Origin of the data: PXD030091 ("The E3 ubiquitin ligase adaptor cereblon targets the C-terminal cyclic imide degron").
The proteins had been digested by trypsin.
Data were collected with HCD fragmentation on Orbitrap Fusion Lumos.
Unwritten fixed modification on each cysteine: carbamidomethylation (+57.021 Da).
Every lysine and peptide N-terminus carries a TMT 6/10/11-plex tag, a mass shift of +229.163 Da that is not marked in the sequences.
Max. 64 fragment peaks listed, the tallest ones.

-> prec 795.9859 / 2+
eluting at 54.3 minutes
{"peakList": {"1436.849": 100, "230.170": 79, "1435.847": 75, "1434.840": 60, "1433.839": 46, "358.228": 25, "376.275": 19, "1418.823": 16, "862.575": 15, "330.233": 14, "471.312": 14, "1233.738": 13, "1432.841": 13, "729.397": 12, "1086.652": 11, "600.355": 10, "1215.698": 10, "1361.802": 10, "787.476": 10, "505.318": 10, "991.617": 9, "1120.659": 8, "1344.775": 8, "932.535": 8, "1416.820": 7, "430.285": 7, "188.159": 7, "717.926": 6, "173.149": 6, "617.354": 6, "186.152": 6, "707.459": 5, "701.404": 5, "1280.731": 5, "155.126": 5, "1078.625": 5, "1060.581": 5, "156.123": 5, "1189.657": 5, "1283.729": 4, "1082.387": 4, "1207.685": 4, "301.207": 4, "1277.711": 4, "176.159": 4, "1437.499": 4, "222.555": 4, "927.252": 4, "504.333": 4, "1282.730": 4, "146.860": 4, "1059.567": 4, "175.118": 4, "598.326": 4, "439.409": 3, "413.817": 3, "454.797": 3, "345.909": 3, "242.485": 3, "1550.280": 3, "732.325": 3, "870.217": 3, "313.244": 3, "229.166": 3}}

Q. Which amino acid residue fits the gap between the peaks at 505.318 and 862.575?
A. The match is lysine (K) with a TMT 6/10/11-plex tag: gap 357.257, residue mass 357.258.

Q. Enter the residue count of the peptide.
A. 7 residues in total.

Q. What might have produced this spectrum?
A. QLEEKEK (99%)

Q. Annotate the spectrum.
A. 376.275 y1+ +K, 505.318 y2+ +E, 862.575 y3+ +K, 991.617 y4+ +E, 1120.659 y5+ +E, 1233.738 y6+ +L, 358.228 b1+ +Q, 471.312 b2+ +L, 600.355 b3+ +E, 729.397 b4+ +E, 1086.652 b5+ +K, 1215.698 b6+ +E, 330.233 a1+, 701.404 a4+, 787.476 parent-NH3++, 230.170 whole tag

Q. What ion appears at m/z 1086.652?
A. The identity of the m/z 1086.652 peak is b5+: the first 5 residues (QLEEK), charge 1+.